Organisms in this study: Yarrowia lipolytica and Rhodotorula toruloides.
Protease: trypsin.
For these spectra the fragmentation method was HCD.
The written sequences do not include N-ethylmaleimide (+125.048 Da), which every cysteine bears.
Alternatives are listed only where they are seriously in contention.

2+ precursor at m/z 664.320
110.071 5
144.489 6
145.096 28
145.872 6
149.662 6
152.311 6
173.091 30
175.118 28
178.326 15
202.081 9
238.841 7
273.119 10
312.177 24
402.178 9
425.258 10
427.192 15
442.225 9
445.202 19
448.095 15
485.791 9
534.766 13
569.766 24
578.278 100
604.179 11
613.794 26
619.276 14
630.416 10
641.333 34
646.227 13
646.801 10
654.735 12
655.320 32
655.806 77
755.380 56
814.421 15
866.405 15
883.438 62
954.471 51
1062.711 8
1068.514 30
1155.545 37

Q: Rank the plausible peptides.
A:
  TASNAQNSELHR [high, 99%]

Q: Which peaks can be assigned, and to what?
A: Imm-H at 110.071, a2+ at 145.096, b2+ at 173.091, y1+ at 175.118, int. SN at 202.081, int. ASN at 273.119, y2+ at 312.177, y3+ at 425.258, b5-H2O+ at 427.192, y7++ at 442.225, b5+ at 445.202, y9++ at 534.766, y10-NH3++ at 569.766, y10++ at 578.278, y11++ at 613.794, y5+ at 641.333, parent-H2O++ at 655.320, parent-NH3++ at 655.806, y6+ at 755.380, y7-NH3+ at 866.405, y7+ at 883.438, y8+ at 954.471, y9+ at 1068.514, y10+ at 1155.545

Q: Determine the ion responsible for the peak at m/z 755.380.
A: m/z 755.380 is labelled y6+, which refers to the last 6 residues (NSELHR), charge 1+.

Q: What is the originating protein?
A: Nucleoprotein TPR (Rt10032_c13g5127, A0A511KL61, Rhodotorula toruloides), residues 991 to 1002 (other genes whose proteins hold it: 2).

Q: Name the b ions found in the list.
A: b2 and b5.

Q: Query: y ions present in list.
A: y1, y2, y3, y5, y6, y7, y8, y9, y10 and y11.